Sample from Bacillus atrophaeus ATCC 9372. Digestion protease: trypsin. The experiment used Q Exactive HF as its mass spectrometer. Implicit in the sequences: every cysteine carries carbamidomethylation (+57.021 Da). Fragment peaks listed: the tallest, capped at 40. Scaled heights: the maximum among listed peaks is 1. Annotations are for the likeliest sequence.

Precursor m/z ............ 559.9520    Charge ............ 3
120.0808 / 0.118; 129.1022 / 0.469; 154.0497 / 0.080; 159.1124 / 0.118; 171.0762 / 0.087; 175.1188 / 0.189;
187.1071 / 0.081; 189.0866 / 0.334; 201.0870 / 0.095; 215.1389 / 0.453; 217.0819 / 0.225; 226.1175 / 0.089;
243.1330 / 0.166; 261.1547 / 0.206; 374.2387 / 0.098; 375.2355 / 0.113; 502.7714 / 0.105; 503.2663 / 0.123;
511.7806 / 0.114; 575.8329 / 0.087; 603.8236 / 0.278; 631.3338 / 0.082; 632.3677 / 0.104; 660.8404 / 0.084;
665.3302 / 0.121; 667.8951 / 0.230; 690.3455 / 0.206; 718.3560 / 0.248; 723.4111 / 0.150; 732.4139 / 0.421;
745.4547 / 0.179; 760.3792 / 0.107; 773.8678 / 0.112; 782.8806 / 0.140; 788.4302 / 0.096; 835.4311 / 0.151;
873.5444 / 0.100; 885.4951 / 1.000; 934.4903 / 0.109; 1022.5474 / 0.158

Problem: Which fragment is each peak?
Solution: y1 +R at 175.1188, y3 +VT at 375.2355, y6 +NWI at 788.4302, y7 +P at 885.4951, y8 +H at 1022.5474, y8 2+ at 511.7806, y10 2+ +PS at 603.8236, y11 2+ +N at 660.8404, y12 2+ +D at 718.3560, y13 2+ +E at 782.8806, b2 +IE at 243.1330, y8-H2O 2+ at 502.7714, y8-NH3 2+ at 503.2663, y13-H2O 2+ at 773.8678, a2 at 215.1389

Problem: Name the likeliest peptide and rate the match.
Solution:
  IEDNPSHPNWIVTR: near certain

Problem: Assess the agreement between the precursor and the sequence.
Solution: Error +4.2 ppm vs. calculated m/z 559.9496.

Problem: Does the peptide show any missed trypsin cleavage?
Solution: The peptide contains none.

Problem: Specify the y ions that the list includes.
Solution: y1, y3, y6, y7, y8, y10, y11, y12 and y13.

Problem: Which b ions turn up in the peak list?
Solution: b2.